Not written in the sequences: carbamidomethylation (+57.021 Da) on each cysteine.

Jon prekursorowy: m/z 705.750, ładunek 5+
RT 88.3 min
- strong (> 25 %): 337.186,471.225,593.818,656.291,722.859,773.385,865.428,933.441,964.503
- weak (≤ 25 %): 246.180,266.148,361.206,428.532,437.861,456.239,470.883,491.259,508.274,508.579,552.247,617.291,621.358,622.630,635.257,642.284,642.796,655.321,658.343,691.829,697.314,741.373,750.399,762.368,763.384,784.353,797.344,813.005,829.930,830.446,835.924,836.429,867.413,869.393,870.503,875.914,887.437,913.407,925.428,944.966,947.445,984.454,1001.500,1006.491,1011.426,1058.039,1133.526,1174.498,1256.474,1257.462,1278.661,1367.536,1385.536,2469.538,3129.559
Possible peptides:
- KGEREEMQDAHVILN[Deamidated]DITEECRPPSSLITR, probability 80%
- KGEREEMQDAHVILNDITEECRPPSSLITR via the M+1 peak, probability 5%
The 1 Da shift has two readings: isotope or deamidation.
Species: Homo sapiens | Observed mass: 3523.714 Da
What each peak is (top candidate): y13^2 = 773.385, y12^2 = 722.859, y10^2 = 593.818, b11^2 = 656.291, b13^2 = 762.368, y11^2 = 658.343, y8 = 870.503, y16^2 = 944.966, y15^2 = 887.437, b15-18^2 = 867.413, b11^3 = 437.861, b16-17^2 = 925.428, b12^3 = 470.883, y14^2 = 829.930, b12-17^2 = 697.314, y18^2 = 1058.039, b10 = 1174.498, y17^2 = 1001.500, b13^3 = 508.579, b9^2 = 552.247

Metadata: Species sampled: Homo sapiens. Digestion enzyme: trypsin. Fragmented by HCD.